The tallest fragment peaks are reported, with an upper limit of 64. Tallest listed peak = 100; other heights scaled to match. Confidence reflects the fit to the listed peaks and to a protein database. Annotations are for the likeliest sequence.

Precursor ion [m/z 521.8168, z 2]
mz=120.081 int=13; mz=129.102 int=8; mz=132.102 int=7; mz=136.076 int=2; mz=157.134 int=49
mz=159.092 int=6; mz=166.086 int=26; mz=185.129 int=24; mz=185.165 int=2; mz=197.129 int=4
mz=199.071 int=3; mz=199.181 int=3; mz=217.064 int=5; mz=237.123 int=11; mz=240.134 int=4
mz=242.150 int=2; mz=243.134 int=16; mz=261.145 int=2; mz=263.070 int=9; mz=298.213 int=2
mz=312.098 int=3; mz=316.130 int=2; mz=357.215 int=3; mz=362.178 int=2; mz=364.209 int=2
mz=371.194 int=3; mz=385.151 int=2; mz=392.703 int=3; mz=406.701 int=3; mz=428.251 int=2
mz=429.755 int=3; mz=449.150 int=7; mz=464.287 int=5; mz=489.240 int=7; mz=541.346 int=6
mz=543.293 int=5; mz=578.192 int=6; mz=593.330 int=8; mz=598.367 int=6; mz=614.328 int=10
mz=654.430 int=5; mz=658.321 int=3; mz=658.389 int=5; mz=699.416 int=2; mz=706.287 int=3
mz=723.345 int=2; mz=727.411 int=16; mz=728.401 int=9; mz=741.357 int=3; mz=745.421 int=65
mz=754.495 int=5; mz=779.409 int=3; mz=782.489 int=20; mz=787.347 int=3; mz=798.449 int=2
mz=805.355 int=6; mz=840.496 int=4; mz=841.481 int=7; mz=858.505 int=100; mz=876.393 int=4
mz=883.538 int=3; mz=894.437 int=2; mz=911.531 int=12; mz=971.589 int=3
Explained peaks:
y1 132.102
y2 261.145
y5 658.389
y6 745.421
y7 858.505
y7^2 429.755
y8 971.589
b2 185.129
b3 298.213
b5 541.346
b6 654.430
b7 782.489
b8 911.531
y2-H2O 243.134
y3-H2O 371.194
y6-H2O 727.411
y6-H2O^2 364.209
y7-H2O 840.496
y7-NH3 841.481
a2 157.134
a7 754.495
a8 883.538
internal LQ 242.150
Call: ALISRLQEL (confidence 99%)
Molecular formula: C46H83N13O14; Mass error: +0.8 ppm; Share of listed intensity explained: 63%; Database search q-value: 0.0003; Protein: Cytochrome P450 1A2 (CYP1A2, P05177); Taxon: Homo sapiens
Looks chimeric with: M[Oxidation]DWEKVAF (2+, m/z 521.24): y1 166.086, y2 237.123, b2 263.070, b3 449.150, y4 464.287, b4 578.192, y5 593.330, b5 706.287, y6 779.409, b6 805.355, b7 876.393, y7 894.437

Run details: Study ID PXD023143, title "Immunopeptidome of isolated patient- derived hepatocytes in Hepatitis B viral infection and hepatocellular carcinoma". The sample under study is from Homo sapiens. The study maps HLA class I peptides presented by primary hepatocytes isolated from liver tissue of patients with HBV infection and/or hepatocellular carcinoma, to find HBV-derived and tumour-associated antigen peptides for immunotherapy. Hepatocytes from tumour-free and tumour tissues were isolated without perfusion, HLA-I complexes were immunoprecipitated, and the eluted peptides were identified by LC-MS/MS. Sample details: extract: HLA-I bound peptides (immunoprecipitation). Keep in mind that nobody digested this sample with a protease before measuring it. Instrument: Orbitrap Fusion Lumos, HCD.